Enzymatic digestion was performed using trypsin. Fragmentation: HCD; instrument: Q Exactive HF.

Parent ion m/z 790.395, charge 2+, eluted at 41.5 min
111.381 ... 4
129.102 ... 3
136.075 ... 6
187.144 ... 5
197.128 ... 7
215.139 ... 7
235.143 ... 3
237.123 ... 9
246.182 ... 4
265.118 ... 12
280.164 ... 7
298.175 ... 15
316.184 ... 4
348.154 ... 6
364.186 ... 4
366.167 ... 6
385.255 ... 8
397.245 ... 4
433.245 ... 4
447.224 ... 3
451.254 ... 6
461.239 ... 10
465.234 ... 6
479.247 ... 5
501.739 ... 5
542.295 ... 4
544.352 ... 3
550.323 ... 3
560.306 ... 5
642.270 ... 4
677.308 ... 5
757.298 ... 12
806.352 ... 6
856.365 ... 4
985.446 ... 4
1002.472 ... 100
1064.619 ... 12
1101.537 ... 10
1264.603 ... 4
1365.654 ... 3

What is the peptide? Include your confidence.
1. LTTYVPVENSDDVK [secure, 99%]

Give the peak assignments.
{"y1-H2O": 129.102, "immonium Y": 136.075, "a2": 187.144, "b2-H2O": 197.128, "b2": 215.139, "int. TY-CO": 237.123, "y2": 246.182, "int. TY": 265.118, "b3-H2O": 298.175, "b3": 316.184, "int. TTY-H2O": 348.154, "int. TYV": 364.186, "int. TTY": 366.167, "a4": 451.254, "b4-H2O": 461.239, "int. TTYV": 465.234, "b4": 479.247, "y9²⁺": 501.739, "b5-H2O": 560.306, "int. PVENSD": 642.270, "y6": 677.308, "y7": 806.352, "y9-NH3": 985.446, "y9": 1002.472, "y10": 1101.537, "y11": 1264.603, "y12": 1365.654}